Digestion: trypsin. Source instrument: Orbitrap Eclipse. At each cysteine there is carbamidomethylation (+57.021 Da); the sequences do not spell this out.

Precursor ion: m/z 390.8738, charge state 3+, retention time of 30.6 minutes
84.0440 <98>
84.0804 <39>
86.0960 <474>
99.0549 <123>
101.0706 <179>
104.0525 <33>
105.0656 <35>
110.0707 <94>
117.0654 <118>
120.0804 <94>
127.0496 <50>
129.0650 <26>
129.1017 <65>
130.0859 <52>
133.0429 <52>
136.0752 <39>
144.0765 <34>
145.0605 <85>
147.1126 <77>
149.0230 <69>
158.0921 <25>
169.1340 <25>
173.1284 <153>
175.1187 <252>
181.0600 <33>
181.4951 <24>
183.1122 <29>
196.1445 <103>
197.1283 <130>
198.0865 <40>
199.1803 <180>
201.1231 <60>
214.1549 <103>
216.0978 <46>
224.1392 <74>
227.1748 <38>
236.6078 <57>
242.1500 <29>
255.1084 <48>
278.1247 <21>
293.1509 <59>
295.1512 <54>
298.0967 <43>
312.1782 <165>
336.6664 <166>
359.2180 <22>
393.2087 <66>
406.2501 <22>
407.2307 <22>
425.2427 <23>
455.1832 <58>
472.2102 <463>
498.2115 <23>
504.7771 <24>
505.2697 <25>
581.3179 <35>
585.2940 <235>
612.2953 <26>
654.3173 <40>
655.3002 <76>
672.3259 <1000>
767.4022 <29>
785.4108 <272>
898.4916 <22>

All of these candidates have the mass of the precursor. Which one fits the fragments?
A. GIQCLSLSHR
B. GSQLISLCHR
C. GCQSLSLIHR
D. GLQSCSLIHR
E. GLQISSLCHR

Option: B; peptide: GSQLISLCHR. b and y ion matches: 2 for A, 12 for B, 2 for C, 4 for D and 8 for E.

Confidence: almost certain, 99%
Annotated peaks:
- 175.1187: y1
- 312.1782: y2
- 472.2102: y3
- 236.6078: y3++
- 585.2940: y4
- 293.1509: y4++
- 672.3259: y5
- 336.6664: y5++
- 785.4108: y6
- 393.2087: y6++
- 898.4916: y7
- 145.0605: b2
- 158.0921: y1-NH3
- 295.1512: y2-NH3
- 455.1832: y3-NH3
- 654.3173: y5-H2O
- 655.3002: y5-NH3
- 767.4022: y6-H2O
- 504.7771: y8-H2O++
- 505.2697: y8-NH3++
- 127.0496: b2-H2O
- 255.1084: b3-H2O
- 117.0654: a2
- 173.1284: int IS-CO
- 183.1122: int IS-H2O
- 198.0865: int SQ-H2O
- 199.1803: int LI-CO
- 201.1231: int IS
- 214.1549: int QL-CO
- 216.0978: int SQ
- 227.1748: int LI
- 242.1500: int QL
- 298.0967: int CH
- 498.2115: int SLCH
- 84.0440: Imm-Q-NH3
- 86.0960: Imm-L/I
- 101.0706: Imm-Q
- 110.0707: Imm-H
- 133.0429: Imm-C(cam)